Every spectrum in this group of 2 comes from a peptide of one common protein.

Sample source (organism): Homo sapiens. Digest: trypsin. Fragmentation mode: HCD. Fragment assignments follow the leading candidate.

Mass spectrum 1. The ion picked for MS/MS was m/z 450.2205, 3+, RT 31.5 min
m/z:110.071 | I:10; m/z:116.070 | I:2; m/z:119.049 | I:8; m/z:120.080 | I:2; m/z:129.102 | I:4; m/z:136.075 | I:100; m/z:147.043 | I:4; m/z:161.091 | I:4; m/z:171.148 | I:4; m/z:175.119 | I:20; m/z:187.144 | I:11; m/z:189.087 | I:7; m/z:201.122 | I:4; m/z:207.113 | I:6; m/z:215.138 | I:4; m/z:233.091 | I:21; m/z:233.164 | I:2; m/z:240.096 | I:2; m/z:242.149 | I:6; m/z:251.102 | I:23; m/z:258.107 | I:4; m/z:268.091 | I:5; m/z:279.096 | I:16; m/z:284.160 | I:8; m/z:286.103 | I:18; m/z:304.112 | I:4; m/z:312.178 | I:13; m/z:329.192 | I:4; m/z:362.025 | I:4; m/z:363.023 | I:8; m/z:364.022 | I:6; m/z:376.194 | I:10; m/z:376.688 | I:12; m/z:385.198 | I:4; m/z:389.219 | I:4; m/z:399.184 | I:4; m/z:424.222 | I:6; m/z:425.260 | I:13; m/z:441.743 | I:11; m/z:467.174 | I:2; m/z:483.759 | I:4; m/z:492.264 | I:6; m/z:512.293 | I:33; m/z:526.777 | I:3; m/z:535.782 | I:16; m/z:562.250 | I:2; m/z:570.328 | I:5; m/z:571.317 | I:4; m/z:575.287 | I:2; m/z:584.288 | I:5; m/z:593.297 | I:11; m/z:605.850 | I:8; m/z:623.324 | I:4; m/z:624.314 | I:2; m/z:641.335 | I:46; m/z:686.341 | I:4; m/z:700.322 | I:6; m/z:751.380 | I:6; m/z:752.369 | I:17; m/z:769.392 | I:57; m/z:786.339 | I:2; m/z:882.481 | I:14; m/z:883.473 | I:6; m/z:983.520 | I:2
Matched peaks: y1 +R (175.119); y2 +H (312.178); y3 +L (425.260); y4 +S (512.293); y5 +E (641.335); y6 +Q (769.392); y6++ (385.198); y7 +I (882.481); y7++ (441.743); y8 +T (983.520); y8++ (492.264); y9++ +S (535.782); y10++ +N(deam) (593.297); b2 +YN(deam) (279.096); b4 +ST (467.174); y5-H2O (623.324); y5-NH3 (624.314); y6-H2O (751.380); y6-NH3 (752.369); y6-H2O++ (376.194); y6-NH3++ (376.688); y8-NH3++ (483.759); y9-H2O++ (526.777); y10-H2O++ (584.288); b5-H2O (562.250); a2 (251.102); int. ST-CO (161.091); int. TI-CO (187.144); int. ST (189.087); int. SL (201.122); int. TI (215.138); int. QE-H2O (240.096); int. IQ (242.149); int. QE (258.107); int. N(deam)ST-H2O (286.103); int. N(deam)ST (304.112); imm(H) (110.071); imm(Y) (136.075)
Putative IDs: {"YN(deam)STIQESLHR": "99%"}

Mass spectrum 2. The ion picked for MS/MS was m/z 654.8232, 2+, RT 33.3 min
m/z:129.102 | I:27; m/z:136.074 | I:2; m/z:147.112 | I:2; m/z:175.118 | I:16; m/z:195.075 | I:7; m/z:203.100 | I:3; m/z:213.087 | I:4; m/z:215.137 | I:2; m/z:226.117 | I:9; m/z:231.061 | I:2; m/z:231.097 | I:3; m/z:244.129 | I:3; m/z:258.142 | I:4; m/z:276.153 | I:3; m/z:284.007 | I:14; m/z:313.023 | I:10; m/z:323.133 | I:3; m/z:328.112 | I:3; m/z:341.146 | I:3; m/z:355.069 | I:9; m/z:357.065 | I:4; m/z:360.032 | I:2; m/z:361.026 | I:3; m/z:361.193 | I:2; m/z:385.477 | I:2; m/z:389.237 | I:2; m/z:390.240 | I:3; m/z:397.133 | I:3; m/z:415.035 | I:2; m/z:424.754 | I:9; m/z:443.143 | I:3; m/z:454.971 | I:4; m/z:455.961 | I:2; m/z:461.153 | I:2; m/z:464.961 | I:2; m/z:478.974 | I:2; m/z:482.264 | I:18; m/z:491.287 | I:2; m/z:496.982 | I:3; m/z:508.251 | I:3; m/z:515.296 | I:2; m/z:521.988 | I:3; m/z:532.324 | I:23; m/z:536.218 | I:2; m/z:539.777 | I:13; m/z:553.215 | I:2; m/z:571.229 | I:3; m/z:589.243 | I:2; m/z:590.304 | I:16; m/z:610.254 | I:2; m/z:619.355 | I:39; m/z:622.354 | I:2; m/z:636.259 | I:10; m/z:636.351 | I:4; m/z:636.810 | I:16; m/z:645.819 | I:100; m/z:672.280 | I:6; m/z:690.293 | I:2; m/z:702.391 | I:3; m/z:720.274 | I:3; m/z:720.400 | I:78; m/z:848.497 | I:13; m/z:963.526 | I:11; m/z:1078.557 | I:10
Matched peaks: y1 +R (175.118); y4 +PFL (532.324); y5 +S (619.355); y6 +T (720.400); y7 +K (848.497); y7++ (424.754); y8 +D (963.526); y8++ (482.264); y9 +D (1078.557); y9++ (539.777); y10++ +T (590.304); b2 +ET (231.097); b4 +DD (461.153); b5 +K (589.243); b6 +T (690.293); y4-NH3 (515.296); y6-H2O (702.391); b2-H2O (213.087); b3-H2O (328.112); b4-H2O (443.143); b5-H2O (571.229); b6-H2O (672.280); a2 (203.100); precursor-H2O++ (645.819); int. DD (231.061); int. DK (244.129)
Putative IDs: {"ETDDKTSPFLR": "99%"}

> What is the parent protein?
Transmembrane protease serine 13 (TMPRSS13, Q9BYE2).

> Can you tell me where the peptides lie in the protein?
YNSTIQESLHR (291-301), ETDDKTSPFLR (458-468).

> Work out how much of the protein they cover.
Out of 586 residues, 22; that is 4%.